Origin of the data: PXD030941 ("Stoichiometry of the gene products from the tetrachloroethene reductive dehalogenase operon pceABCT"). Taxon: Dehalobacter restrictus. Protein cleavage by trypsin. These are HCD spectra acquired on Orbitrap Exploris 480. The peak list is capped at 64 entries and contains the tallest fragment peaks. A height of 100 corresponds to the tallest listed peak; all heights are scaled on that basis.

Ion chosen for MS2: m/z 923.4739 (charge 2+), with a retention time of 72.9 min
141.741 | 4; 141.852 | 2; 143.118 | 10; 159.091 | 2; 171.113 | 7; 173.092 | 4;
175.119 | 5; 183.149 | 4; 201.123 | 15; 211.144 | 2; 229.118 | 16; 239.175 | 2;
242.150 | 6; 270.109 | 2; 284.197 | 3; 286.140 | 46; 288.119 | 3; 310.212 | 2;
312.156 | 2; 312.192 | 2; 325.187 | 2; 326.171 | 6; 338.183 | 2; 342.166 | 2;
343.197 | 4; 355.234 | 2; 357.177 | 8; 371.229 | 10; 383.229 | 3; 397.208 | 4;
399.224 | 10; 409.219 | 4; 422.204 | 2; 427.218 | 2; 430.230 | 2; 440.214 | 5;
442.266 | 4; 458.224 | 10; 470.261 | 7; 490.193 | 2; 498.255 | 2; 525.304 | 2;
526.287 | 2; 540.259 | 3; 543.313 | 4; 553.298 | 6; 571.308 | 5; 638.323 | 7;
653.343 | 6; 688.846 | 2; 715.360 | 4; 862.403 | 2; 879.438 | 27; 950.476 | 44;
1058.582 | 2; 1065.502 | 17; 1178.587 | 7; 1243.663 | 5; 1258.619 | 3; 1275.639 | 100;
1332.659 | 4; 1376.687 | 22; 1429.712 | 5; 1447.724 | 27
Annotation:
y1 +R: 175.119
y9: 1058.582
y11 +GQ: 1243.663
b4: 490.193
immonium W: 159.091
Best hit: SSWEIGQTLADQLLER, fairly high
Modified residues: none | Elemental formula: C80H128N22O28 | Calculated mass: 1844.9268 Da | Precursor error: +3.5 ppm | Share of listed intensity explained: 3% | Backbone bonds with an ion: 4 of 15 | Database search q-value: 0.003 | Source protein: Cobaltochelatase subunit CobN (cobN, A0A857DGR8) | Organism: Dehalobacter restrictus | Neutral mass: 1844.933 Da | Order taken from the database: S1-E4, G6-Q7, T8-E15